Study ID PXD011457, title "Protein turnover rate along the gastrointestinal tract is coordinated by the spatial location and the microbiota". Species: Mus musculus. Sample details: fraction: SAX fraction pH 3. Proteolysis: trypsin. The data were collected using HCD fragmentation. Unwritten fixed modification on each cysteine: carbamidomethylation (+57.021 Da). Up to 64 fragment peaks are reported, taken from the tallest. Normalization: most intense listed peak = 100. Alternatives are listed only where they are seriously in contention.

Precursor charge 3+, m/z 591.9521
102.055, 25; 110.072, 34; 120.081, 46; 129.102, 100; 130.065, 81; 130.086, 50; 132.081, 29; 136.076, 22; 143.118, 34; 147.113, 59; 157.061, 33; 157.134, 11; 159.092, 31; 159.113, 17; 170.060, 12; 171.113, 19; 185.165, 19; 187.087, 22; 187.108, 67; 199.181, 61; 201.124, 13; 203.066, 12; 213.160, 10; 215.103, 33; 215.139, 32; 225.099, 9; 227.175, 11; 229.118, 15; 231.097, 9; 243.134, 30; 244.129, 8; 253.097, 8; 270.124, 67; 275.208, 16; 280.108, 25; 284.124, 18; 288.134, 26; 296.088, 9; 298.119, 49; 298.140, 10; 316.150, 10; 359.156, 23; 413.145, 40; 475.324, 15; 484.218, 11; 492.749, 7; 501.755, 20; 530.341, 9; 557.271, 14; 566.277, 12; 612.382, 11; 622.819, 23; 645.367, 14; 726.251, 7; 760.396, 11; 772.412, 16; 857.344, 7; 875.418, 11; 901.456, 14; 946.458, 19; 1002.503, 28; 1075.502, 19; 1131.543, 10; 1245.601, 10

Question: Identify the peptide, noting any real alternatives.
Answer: EWDVLETECHSLKK [high, 99%]

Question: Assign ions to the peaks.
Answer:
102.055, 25 a_1; 110.072, 34 imm. H; 120.081, 46 ?; 129.102, 100 y_1-18; 130.065, 81 ?; 130.086, 50 y_1-17; 132.081, 29 ?; 136.076, 22 ?; 143.118, 34 ?; 147.113, 59 y_1; 157.061, 33 ?; 157.134, 11 ?; 159.092, 31 imm. W; 159.113, 17 ?; 170.060, 12 ?; 171.113, 19 ?; 185.165, 19 ?; 187.087, 22 ?; 187.108, 67 ?; 199.181, 61 ?; 201.124, 13 ?; 203.066, 12 ?; 213.160, 10 ?; 215.103, 33 ?; 215.139, 32 ?; 225.099, 9 ?; 227.175, 11 ?; 229.118, 15 ?; 231.097, 9 ?; 243.134, 30 ?; 244.129, 8 ?; 253.097, 8 ?; 270.124, 67 ?; 275.208, 16 y_2; 280.108, 25 ?; 284.124, 18 ?; 288.134, 26 a_2; 296.088, 9 ?; 298.119, 49 b_2-18; 298.140, 10 ?; 316.150, 10 ?; 359.156, 23 ?; 413.145, 40 b_3-18; 475.324, 15 y_4; 484.218, 11 ?; 492.749, 7 y_8-18^2; 501.755, 20 y_8^2; 530.341, 9 ?; 557.271, 14 y_9-18^2; 566.277, 12 y_9^2; 612.382, 11 y_5; 622.819, 23 y_10^2; 645.367, 14 ?; 726.251, 7 ?; 760.396, 11 ?; 772.412, 16 y_6; 857.344, 7 ?; 875.418, 11 ?; 901.456, 14 y_7; 946.458, 19 ?; 1002.503, 28 y_8; 1075.502, 19 ?; 1131.543, 10 y_9; 1245.601, 10 ?

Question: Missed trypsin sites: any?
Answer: The sequence shows 1: after K13.

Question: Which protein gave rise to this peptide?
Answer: Sarcolemmal membrane-associated protein (Slmap, Q3URD3), residues 682 to 695.